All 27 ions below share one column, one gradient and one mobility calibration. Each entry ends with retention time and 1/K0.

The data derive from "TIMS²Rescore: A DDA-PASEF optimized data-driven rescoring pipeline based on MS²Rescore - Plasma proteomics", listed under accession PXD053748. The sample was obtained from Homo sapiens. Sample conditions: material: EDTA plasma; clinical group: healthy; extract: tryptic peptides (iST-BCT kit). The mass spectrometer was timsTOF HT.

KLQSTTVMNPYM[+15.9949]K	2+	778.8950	16.6	1.015
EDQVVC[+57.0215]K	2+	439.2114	8.8	0.763
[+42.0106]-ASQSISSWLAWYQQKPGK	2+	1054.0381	30.3	1.266
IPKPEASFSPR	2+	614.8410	17.5	0.945
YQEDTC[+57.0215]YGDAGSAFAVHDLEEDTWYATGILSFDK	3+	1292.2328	32.8	1.169
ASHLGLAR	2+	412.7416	11.7	0.784
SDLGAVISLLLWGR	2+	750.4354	33.9	1.064
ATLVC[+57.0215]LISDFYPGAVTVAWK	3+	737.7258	33.7	0.999
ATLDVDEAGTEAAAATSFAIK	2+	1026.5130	29.3	1.175
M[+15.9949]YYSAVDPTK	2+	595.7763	16.3	0.873
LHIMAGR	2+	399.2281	13.8	0.749
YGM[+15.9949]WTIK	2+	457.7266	20.5	0.777
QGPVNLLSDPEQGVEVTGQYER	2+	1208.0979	28.2	1.235
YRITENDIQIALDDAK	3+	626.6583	26.6	0.818
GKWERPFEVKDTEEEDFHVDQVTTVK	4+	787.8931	23.2	0.985
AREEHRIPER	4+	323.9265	7.4	0.653
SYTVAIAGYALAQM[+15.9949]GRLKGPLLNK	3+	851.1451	29.1	1.072
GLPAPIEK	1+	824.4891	18.4	1.109
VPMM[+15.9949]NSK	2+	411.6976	8.5	0.755
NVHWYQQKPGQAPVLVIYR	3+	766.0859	25.5	0.944
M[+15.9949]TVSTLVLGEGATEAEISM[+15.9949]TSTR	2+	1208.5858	27.3	1.255
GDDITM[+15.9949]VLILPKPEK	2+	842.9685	28.0	1.096
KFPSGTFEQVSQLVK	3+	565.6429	27.1	0.800
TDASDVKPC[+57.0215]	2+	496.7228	10.2	0.797
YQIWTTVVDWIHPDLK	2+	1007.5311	32.8	1.219
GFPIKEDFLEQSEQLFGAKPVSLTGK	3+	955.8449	31.7	1.046
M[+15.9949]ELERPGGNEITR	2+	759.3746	14.1	0.998